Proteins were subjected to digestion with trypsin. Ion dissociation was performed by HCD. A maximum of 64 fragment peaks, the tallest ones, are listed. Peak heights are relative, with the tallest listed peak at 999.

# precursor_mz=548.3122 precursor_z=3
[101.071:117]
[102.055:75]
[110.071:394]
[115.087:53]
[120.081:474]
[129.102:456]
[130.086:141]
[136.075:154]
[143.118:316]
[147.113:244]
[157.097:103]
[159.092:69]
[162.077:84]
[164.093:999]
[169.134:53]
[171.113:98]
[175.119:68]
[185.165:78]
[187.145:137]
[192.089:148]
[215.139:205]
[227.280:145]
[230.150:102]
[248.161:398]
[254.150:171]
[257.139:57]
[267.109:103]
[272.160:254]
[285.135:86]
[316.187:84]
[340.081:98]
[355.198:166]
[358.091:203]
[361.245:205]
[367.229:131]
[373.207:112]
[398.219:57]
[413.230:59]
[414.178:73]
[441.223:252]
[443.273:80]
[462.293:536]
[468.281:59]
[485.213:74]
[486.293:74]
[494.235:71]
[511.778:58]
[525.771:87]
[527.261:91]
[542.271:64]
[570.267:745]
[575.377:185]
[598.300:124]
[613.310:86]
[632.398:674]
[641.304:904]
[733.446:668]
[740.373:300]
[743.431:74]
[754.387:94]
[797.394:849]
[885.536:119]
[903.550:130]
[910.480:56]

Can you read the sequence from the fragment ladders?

Precursor record: m/z 548.3122 | charge 3+ | neutral mass 1641.915 Da.

Starting from water plus a proton (19.018), the y series reads from the C-terminus:
y1 147.113: +128.095 = K
y2 248.161: +101.048 = T
y3 361.245: +113.084 = L/I
y4 462.293: +101.048 = T
y5 575.377: +113.084 = L/I
y6 632.398: +57.021 = G
y7 733.446: +101.048 = T
y9 903.550: +170.104 = a mass that would fit A + V, or G + L/I
What is left from the last y ion to MH+: 739.37 = an unassigned stretch

Beginning at a proton (1.007), read the b ions from the N-terminus:
b 157.097: +156.090 = a mass that would fit R, or G + V
b 441.223: +284.126 = a mass that would fit F + H
b 570.267: +129.044 = E
b 641.304: +71.037 = A
b 740.373: +99.069 = V
b 797.394: +57.021 = G
b 910.480: +113.086 = L/I

What the steps support is [156.090 Da][284.126 Da]EAVGLTGLTLTK; they leave the rest open. L = Leu or Ile.

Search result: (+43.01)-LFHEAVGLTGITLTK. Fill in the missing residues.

156.090 = (+43.01)-L (calculated 156.090)
284.126 = FH (calculated 284.127)
Whole peptide: calculated 1641.909 Da, measured 1641.915.

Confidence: very likely
Peak annotations:
y1: 147.113
y2: 248.161
y3: 361.245
y4: 462.293
y5: 575.377
y6: 632.398
y7: 733.446
y7^2: 367.229
y9: 903.550
b1: 157.097
b3: 441.223
b4: 570.267
b5: 641.304
b6: 740.373
b7: 797.394
b8: 910.480
y1-NH3: 130.086
y2-H2O: 230.150
y9-H2O: 885.536
y9-H2O^2: 443.273
b10-H2O^2: 525.771
a1: 129.102
a3: 413.230
a4: 542.271
a5: 613.310
int AV-CO: 143.118
int AV: 171.113
int LT-CO: 187.145
int LT: 215.139
int GLT-H2O: 254.150
int FH-CO: 257.139
int HE: 267.109
int GLT: 272.160
int FH: 285.135
int TLT: 316.187
int TGIT: 373.207
int FHE: 414.178
int FHEA: 485.213
immonium E: 102.055
immonium H: 110.071
immonium F: 120.081